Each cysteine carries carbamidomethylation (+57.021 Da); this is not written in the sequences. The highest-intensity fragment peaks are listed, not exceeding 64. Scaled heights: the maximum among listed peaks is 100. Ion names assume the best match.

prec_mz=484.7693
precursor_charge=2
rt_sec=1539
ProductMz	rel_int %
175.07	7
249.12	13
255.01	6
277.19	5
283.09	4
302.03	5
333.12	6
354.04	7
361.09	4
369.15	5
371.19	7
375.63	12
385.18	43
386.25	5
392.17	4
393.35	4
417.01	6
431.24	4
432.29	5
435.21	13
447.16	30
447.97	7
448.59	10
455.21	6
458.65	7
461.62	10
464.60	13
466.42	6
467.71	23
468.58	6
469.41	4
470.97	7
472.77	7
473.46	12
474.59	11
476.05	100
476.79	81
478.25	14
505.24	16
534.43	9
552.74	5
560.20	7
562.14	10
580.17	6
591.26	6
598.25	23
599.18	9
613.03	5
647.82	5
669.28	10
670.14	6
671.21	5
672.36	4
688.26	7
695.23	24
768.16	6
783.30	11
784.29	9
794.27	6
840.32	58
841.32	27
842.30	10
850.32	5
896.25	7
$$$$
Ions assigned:
ion	m/z
y1 +R	175.07
y3 +FL	435.21
y4 +Y	598.25
y5 +A	669.28
y6 +N	783.30
y6^2	392.17
y7 +G	840.32
b4	371.19
b7 +YFL	794.27
b3-NH3	283.09
b4-NH3	354.04
p-H2O^2	476.05
y4 13C	599.18
y7 13C	841.32
Likeliest peptide: KGNAYFLR - 0.85 / KGNAYFIR - 0.15
Elemental formula: C45H69N13O11 | Calculated monoisotopic mass: 967.5240 Da | Bond coverage: 6 of 7 | Measured neutral mass: 967.524 Da | Stretches of unproven order: F6-L7

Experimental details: Protein digestion was performed with trypsin. Fragmented by CID. Fragment m/z values are accurate only to about 0.5.